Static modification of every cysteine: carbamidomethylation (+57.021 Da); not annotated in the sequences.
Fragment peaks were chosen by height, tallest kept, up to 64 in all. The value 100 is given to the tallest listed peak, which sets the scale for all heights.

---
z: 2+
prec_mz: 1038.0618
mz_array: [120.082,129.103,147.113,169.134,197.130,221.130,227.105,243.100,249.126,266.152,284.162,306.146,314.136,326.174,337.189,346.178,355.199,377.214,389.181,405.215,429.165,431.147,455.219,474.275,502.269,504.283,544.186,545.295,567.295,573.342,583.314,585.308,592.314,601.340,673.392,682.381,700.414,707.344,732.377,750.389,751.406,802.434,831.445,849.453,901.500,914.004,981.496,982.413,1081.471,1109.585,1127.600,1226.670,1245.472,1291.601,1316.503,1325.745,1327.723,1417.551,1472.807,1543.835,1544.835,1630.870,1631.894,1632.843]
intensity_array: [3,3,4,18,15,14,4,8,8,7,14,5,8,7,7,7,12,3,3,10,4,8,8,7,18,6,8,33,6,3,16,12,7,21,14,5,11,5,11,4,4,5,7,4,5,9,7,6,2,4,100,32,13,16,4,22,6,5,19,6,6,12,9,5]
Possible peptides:
  TFPVSAFVVPEVEKPATEK, probability 99%
Mods: none | Elemental formula: C97H151N21O29 | Calculated monoisotopic mass: 2074.0987 Da | Precursor mass error: +5.0 ppm | Intensity explained: 75% | Cleavages seen: 13 of 18 | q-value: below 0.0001 | Protein match: (thale cress) hypothetical protein (At1g56580, A0A178WAJ6) | Location: 132-150 | Protein's organism: Arabidopsis thaliana | Precursor neutral mass: 2074.109 Da
Annotated peaks:
Imm-F: 120.082
y1-H2O: 129.103
y1: 147.113
internal-PV-CO: 169.134
internal-PV: 197.130
a2: 221.130
internal-PE: 227.105
b2: 249.126
internal-PVS-H2O: 266.152
internal-PVS: 284.162
internal-SAF: 306.146
internal-VPE: 326.174
internal-EKP-H2O: 337.189
b3: 346.178
internal-EKP: 355.199
internal-VSAF: 405.215
internal-PEVE: 455.219
internal-PVSAF: 502.269
y5: 545.295
internal-PEVEK: 583.314
b6-H2O: 585.308
internal-PVSAFV: 601.340
y6: 673.392
b7-H2O: 732.377
b7: 750.389
y7: 802.434
b8-H2O: 831.445
b8: 849.453
y8: 901.500
y17²⁺: 914.004
y10-H2O: 1109.585
y10: 1127.600
y11: 1226.670
y12: 1325.745
y13: 1472.807
y14: 1543.835
y14 13C: 1544.835
y15: 1630.870

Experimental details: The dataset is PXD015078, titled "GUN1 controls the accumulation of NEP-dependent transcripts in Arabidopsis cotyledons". The sample originates from Arabidopsis thaliana. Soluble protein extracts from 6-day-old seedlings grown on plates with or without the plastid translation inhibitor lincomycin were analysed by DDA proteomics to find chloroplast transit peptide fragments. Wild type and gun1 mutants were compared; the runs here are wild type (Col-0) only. Experimental condition: strain: Col-0; genotype: wild type; material: seedlings (cotyledons); treatment: lincomycin; time: 6 days after sowing; extract: soluble protein fraction. The digesting enzyme was trypsin. Instrument for these spectra: Q Exactive.